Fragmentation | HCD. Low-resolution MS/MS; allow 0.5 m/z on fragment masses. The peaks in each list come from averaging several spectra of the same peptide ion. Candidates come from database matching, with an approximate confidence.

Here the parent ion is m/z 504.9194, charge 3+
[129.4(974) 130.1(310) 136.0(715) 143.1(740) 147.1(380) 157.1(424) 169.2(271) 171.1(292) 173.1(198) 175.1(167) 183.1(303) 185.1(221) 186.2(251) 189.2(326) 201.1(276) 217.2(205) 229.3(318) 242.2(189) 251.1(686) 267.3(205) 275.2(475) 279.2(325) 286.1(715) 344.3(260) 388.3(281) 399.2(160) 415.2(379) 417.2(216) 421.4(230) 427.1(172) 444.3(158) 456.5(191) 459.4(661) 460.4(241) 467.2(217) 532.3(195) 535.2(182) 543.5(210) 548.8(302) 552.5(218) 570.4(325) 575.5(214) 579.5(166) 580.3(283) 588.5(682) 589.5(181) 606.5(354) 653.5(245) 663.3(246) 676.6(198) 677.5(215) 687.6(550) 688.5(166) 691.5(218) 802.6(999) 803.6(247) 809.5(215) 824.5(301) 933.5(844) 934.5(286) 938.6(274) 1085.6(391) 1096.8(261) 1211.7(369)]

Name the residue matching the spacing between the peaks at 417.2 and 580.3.
gap=163.1; residue=tyrosine (Y); residue mass=163.1

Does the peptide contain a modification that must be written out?
No modifications to list.

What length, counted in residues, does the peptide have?
It has 13 residues.

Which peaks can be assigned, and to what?
147.1 = y1 +K | 275.2 = y2 +K | 388.3 = y3 +L | 459.4 = y4 +A | 588.5 = y5 +E | 687.6 = y6 +V | 344.3 = y6++ | 802.6 = y7 +D | 933.5 = y8 +M | 467.2 = y8++ | 1096.8 = y9 +Y | 548.8 = y9++ | 1211.7 = y10 +D | 606.5 = y10++ | 663.3 = y11++ +L | 691.5 = y12++ +G | 189.2 = b2 +MG | 417.2 = b4 +LD | 580.3 = b5 +Y | 171.1 = b2-H2O | 399.2 = b4-H2O | 136.0 = immonium Y | 460.4 = y4 isotope | 589.5 = y5 isotope | 688.5 = y6 isotope | 803.6 = y7 isotope | 934.5 = y8 isotope

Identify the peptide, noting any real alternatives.
#1 MGLDYMDVEALKK	99%

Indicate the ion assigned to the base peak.
The ion y7 accounts for m/z 802.6: the last 7 residues (DVEALKK), charge 1+.

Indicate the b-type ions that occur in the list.
b2, b4 and b5.